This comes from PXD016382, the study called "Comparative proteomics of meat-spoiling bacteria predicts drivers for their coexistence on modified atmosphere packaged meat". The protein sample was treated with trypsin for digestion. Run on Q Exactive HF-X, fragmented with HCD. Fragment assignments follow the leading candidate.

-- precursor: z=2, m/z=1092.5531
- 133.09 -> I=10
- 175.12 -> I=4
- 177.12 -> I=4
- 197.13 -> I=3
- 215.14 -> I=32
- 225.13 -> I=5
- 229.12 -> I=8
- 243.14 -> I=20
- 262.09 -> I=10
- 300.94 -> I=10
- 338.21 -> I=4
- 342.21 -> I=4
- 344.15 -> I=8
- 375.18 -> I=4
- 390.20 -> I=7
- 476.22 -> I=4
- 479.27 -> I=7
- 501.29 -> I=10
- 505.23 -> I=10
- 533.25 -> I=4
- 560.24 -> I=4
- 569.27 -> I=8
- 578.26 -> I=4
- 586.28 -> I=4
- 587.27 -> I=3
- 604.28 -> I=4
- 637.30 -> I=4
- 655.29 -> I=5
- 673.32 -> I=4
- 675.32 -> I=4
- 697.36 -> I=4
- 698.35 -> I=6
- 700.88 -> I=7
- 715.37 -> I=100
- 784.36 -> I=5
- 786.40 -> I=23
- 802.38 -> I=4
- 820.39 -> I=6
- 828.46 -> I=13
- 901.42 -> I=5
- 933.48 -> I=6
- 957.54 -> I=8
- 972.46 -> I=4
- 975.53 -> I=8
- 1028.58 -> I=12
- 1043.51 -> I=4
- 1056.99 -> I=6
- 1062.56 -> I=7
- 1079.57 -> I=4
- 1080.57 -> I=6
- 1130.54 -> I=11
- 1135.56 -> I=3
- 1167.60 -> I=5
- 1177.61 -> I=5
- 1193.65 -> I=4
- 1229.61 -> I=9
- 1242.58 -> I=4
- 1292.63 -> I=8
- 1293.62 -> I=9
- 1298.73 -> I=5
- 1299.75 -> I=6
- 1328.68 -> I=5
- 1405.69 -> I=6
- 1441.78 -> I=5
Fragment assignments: no ion series assigned
Candidates: not identified
Precursor neutral mass: 2183.092 Da